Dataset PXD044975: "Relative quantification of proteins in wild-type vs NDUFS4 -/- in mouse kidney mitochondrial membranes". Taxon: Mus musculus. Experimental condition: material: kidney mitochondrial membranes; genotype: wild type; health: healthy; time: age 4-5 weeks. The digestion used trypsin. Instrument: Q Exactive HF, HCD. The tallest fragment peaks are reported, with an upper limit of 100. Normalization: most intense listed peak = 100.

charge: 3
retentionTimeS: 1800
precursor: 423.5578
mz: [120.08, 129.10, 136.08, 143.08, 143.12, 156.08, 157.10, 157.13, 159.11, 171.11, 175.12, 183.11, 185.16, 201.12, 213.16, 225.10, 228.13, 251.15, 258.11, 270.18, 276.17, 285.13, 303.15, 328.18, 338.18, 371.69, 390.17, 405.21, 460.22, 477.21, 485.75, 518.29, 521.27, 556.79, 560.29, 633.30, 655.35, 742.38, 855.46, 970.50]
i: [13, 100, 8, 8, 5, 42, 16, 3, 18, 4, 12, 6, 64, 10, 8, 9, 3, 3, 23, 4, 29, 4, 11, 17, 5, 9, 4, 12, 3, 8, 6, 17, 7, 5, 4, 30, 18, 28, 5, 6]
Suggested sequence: GVAADLSHIETR - firm, 99%
PTMs: none
Elemental formula: C53H89N17O19
Error: -0.4 ppm
Organism: Mus musculus
Measured neutral mass: 1267.652 Da
Peptide ends: one end was not made by the enzyme
Residues whose order the peaks leave open: G1-V2
Identified fragments: {"129.10": "a2", "143.08": "AA internal", "143.12": "VA-CO internal", "157.10": "b2", "171.11": "VA internal", "175.12": "y1", "183.11": "LS-H2O internal", "201.12": "LS internal", "225.10": "SH internal", "228.13": "b3", "251.15": "HI internal", "258.11": "AAD internal", "276.17": "y2", "328.18": "y5^2+", "338.18": "LSH internal", "371.69": "y6^2+", "405.21": "y3", "485.75": "y8^2+", "518.29": "y4", "521.27": "y9^2+", "556.79": "y10^2+", "655.35": "y5", "742.38": "y6", "855.46": "y7", "970.50": "y8"}